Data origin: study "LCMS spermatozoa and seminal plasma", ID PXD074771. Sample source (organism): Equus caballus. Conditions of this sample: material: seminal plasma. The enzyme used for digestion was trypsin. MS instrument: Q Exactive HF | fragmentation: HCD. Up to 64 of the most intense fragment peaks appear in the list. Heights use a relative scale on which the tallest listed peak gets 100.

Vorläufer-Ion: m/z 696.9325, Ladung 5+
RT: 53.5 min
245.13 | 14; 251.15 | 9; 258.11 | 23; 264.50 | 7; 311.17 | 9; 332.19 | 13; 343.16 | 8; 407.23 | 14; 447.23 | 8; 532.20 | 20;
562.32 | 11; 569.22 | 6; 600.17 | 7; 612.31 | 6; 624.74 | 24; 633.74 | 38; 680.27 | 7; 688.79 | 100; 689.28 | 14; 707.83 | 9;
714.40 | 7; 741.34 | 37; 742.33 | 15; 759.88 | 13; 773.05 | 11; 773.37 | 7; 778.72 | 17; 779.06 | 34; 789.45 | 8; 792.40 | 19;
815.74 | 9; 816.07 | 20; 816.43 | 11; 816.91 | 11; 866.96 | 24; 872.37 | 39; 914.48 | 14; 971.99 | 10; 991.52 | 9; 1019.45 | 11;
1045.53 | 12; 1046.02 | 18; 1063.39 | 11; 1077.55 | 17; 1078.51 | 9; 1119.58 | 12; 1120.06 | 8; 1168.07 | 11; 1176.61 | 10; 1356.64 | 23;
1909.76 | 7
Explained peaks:
m/z 562.32: y4
m/z 789.45: y6 +NL
m/z 991.52: y8 +AM
m/z 1119.58: y9 +Q
m/z 792.40: y13++
m/z 914.48: y15++ +MI
m/z 971.99: y16++ +D
m/z 1045.53: y17++ +F
m/z 778.72: y19+++ +PF
m/z 251.15: b2 +HL
m/z 741.34: b6
m/z 872.37: b7 +M
m/z 1019.45: b8 +F
m/z 779.06: y19+++ isotope
m/z 1046.02: y17++ isotope
Putative peptide: HLNFNDMFQPFFDMIHQAQQAMNLHLHR, 90%
Modified residues: none; Theoretical neutral mass: 3479.6227 Da; Mass error: +1.0 ppm; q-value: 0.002; Source protein: Clusterin (CLU, Q29482); Location: 237-264; Species: Equus caballus; Residues the ladder does not order: H1-L2, N3-D6, P10-F11, M14-I15, H16-Q19, A21-M22, N23-L24, H25-R28